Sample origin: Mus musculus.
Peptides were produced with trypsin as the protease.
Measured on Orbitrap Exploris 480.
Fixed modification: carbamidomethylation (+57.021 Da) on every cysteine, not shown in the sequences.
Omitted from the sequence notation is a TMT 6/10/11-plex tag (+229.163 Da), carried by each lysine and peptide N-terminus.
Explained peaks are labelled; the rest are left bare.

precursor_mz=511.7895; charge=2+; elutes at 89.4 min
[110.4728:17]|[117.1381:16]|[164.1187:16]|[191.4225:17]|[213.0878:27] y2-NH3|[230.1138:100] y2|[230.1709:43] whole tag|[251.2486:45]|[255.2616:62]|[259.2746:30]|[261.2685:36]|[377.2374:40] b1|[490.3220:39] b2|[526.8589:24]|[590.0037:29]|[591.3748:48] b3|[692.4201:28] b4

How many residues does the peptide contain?
Length: 7 residues.

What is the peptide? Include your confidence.
FLTTTPN
Probability: 98%
Also possible: nothing close

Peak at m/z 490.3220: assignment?
m/z 490.3220 is assigned as b2, that is, the first 2 residues (FL), charge 1+.

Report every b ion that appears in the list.
b1, b2, b3 and b4.

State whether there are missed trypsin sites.
None present.

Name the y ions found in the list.
y2.